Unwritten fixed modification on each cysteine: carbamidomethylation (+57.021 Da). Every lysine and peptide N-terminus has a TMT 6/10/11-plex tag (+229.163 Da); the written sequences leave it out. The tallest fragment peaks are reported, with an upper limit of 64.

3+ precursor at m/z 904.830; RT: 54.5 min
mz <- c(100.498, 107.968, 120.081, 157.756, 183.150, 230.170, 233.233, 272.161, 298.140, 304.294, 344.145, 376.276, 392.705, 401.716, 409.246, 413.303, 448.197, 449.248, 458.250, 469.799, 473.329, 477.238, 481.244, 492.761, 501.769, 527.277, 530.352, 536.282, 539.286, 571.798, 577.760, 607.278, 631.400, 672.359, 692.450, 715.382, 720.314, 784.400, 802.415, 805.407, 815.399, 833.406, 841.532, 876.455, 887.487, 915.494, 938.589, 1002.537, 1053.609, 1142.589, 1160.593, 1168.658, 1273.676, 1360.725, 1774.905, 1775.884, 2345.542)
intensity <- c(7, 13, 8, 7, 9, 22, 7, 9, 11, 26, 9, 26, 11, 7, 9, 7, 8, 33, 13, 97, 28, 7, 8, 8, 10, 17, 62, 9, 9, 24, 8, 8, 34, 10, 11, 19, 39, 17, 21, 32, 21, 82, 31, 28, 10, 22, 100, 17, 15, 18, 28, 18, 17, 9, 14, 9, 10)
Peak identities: 376.276: y_1+ +K; 473.329: y_2+ +P; 530.352: y_3+ +G; 631.400: y_4+ +T; 841.532: y_6+ +PL; 938.589: y_7+ +P; 469.799: y_7++; 1053.609: y_8+ +D; 1168.658: y_9+ +D; 715.382: b_4+; 802.415: b_5+ +S; 915.494: b_6+ +I; 1002.537: b_7+ +S; 1160.593: b_9+ +SA; 1273.676: b_10+ +I; 1360.725: b_11+ +S; 1774.905: b_15+; 784.400: b_5-H2O+; 1142.589: b_9-H2O+; 272.161: int(SAI); 344.145: int(LDD); 409.246: int(PPLT); 230.170: intact tag
Proposed sequence: DLQESISSAISALDDPPLTGPK
Confidence in the match: 0.99
PTMs: only the fixed ones | Formula: C113[13C]8H200N26[15N]2O41 | Bonds covered: 15 of 21 | Measured neutral mass: 2711.468 Da | Order taken from the database: D1-E4, S8-A9, A12-L13, P17-L18

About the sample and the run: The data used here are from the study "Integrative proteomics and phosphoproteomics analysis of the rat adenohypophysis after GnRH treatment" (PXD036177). Material from Rattus norvegicus was analysed. Recorded for this sample: material: adenohypophysis; multiplexed conditions: negative control and GnRH (gonadorelin) treated. Proteolysis was carried out with trypsin. How were the spectra acquired? On Q Exactive HF, using HCD.